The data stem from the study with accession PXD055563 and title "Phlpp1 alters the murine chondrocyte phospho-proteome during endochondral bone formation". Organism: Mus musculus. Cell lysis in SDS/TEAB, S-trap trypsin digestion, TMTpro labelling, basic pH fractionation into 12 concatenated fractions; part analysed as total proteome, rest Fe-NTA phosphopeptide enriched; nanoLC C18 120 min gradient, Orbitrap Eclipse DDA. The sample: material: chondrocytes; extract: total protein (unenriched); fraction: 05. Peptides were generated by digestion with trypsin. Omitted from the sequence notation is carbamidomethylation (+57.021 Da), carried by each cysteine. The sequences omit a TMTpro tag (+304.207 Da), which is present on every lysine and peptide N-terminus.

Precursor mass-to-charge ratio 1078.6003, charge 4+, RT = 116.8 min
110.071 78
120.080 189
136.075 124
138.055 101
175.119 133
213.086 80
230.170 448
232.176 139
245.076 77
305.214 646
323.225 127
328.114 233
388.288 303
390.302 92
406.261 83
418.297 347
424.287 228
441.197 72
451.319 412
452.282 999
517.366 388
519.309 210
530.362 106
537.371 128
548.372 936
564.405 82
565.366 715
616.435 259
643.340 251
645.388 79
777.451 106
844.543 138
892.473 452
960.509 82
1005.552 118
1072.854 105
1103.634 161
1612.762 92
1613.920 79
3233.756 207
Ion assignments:
- 452.282: b1+
- 548.372: y2+
- 565.366: b2+
- 305.214: cleaved tag
- 892.473: b5+
- 451.319: y1+
- 328.114: internal PDD
- 424.287: a1+
- 120.080: imm. F
- 537.371: a2+
- 136.075: imm. Y
- 1005.552: b6+
- 777.451: b4+
- 530.362: y2-H2O+
- 1612.762: b11+
- 213.086: internal PD
- 645.388: internal PKD
- 245.076: internal DE
- 441.197: internal IPDD
Interpretation: FIPDDITFDDEPKDVALEVDLTAYKPK
Match probability: 90%
Other candidates: n/a
Modifications: only the fixed ones
Precursor error: +0.0 ppm
Explained intensity: 60%
Bond coverage: 8 of 26
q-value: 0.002
Source protein: ESF1 homolog (Esf1, Q3V1V3)
Position in protein: 463-489
Species: Mus musculus
Order not fixed by the main ion series: P3-D4, T7-E11, P12-K25